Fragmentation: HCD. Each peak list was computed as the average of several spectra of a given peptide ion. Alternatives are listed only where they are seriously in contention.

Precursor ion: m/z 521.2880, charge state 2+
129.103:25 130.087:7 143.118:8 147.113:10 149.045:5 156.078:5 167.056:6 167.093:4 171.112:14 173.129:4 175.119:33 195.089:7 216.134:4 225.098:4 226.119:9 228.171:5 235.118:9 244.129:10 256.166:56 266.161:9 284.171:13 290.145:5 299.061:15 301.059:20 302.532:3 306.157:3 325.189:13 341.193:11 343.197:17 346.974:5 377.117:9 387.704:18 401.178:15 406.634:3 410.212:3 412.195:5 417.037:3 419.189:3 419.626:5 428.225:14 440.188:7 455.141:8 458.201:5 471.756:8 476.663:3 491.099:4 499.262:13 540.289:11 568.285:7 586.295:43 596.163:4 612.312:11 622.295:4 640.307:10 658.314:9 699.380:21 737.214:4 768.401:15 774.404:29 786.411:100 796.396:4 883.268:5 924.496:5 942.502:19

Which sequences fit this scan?
VK(fo)SISASGHK
Confidence: confident, 99%

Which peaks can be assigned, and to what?
147.113 [y1]; 284.171 [y2]; 341.193 [y3]; 428.225 [y4]; 499.262 [y5]; 586.295 [y6]; 699.380 [y7]; 786.411 [y8]; 942.502 [y9]; 471.756 [y9++]; 256.166 [b2]; 343.197 [b3]; 129.103 [y1-H2O]; 130.087 [y1-NH3]; 266.161 [y2-H2O]; 410.212 [y4-H2O]; 568.285 [y6-H2O]; 768.401 [y8-H2O]; 924.496 [y9-H2O]; 325.189 [b3-H2O]; 228.171 [a2]; 167.093 [int GH-CO]; 195.089 [int GH]; 216.134 [int K(fo)S-CO]; 226.119 [int K(fo)S-H2O]; 244.129 [int K(fo)S]